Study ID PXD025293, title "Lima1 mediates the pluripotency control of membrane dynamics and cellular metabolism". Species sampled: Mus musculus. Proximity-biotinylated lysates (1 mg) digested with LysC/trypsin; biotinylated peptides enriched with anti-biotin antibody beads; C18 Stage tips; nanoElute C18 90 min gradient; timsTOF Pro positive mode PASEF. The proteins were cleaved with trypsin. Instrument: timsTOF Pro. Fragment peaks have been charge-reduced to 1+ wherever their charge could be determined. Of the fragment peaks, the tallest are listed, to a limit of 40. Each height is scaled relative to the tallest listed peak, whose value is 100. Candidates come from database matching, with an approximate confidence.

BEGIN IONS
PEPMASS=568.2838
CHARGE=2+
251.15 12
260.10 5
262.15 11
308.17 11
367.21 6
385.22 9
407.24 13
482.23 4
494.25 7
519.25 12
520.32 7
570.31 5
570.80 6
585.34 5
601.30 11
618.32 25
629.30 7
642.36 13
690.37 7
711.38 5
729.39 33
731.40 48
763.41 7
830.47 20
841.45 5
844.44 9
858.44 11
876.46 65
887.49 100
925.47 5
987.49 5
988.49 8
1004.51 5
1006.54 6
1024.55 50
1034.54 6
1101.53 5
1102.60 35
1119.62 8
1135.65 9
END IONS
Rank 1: MQFSGSLHTK
Confidence in the match: confident
Other possibilities: none close
Molecular formula: C49H78N14O15S | Calculated mass: 1134.5492 Da | Mass error: +3.4 ppm | Share of listed intensity explained: 27% | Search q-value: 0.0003 | Protein's organism: Mus musculus | Measured neutral mass: 1134.553 Da | Peptide ends: one end was not made by the enzyme | Residues the ladder does not order: S6-L7, H8-K10
Peak annotations: 260.10 [b2], 367.21 [y3-H2O], 385.22 [y3], 494.25 [y9-NH3²⁺], 585.34 [y5], 642.36 [y6], 711.38 [y7-H2O], 729.39 [y7], 858.44 [y8-H2O], 876.46 [y8], 987.49 [y9-NH3], 1004.51 [y9]